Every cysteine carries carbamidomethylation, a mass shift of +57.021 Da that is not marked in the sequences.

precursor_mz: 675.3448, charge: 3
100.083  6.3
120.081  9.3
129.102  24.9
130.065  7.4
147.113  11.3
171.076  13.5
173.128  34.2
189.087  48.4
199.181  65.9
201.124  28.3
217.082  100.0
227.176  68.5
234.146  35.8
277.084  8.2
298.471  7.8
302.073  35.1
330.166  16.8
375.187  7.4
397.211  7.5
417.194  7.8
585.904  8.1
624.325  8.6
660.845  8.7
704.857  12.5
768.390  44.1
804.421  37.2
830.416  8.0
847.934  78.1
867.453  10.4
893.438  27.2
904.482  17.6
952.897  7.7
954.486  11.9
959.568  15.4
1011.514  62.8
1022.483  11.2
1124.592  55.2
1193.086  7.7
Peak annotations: {"b2": 217.082, "y16^2+": 847.934, "a2": 189.087, "y15^2+": 804.421, "y2": 234.146, "LS-CO internal": 173.128, "LS internal": 201.124, "y8": 893.438, "y1-H2O": 129.102, "y17^2+": 904.482, "b3": 330.166, "y1": 147.113, "y9": 1022.483, "y12^2+": 660.845, "b4": 417.194, "SSLS internal": 375.187}
Shortlist:
1. TDLSSLSGKLESMNDLVSK - 0.90
Elemental formula: C84H146N22O33S; Calculated mass: 2023.0143 Da; Error: -0.9 ppm; Share of listed intensity explained: 51%; From protein: ABC-2 type transporter transmembrane domain-containing protein (BSQ49_10225, A0A3Q8CML1); Neutral mass: 2023.013 Da; Residues the ladder does not order: T1-D2, S5-S7, G8-L10, S12-V17
Likely interfering peptide: LLIGSVTEYVTR (2+, m/z 675.88): b2 227.176, y6 768.390, y7 867.453, y8 954.486, y9 1011.514, y10 1124.592

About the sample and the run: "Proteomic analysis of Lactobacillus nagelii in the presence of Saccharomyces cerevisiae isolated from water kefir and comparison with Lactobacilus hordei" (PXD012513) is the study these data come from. Sample details: organism: Liquorilactobacillus hordei; strain: TMW 1.1822; material: whole culture cells; treatment: none (single culture); time: 10 hour; medium: water kefir medium. The peptides come from proteins digested with trypsin. The peptide ions were fragmented by HCD; the mass spectrometer was Q Exactive HF.